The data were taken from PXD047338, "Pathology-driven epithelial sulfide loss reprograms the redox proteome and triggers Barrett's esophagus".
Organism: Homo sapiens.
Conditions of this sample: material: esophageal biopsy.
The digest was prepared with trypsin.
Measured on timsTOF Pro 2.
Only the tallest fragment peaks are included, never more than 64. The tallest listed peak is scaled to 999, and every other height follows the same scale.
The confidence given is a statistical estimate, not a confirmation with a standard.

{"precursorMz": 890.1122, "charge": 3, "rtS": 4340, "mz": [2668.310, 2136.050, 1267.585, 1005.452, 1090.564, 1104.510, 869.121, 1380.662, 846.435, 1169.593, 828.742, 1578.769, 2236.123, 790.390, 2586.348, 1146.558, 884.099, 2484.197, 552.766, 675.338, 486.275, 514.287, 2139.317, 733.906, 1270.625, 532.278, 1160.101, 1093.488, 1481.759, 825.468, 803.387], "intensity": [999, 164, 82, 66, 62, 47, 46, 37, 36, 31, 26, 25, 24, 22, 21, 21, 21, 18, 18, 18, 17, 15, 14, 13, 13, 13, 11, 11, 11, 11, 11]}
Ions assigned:
m/z 675.34: y5
m/z 1005.45: y8
m/z 1104.51: y9
m/z 552.77: y9²⁺
m/z 1267.59: y10
m/z 1380.66: y11
m/z 1578.77: y13
m/z 2236.12: y19
m/z 2484.20: y21
m/z 828.74: y21³⁺
m/z 532.28: b5
m/z 846.44: b8
m/z 1090.56: b10
m/z 1169.59: b11-H2O
m/z 884.10: precursor-H2O³⁺
m/z 2668.31: precursor
Top candidate: ALM(ox)TVGKEPFPTIYVDSQKENER
Reliability: almost certain, 99%
Modified residues: oxidation on M3
Formula: C117H186N30O39S
Explained intensity: 79%
Bonds covered: 10 of 22
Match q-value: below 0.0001
Taxon: Homo sapiens
Order taken from the database: A1-L2, M3-T4, G6-E8, P9-F10, P11-T12, D16-Q18, K19-R23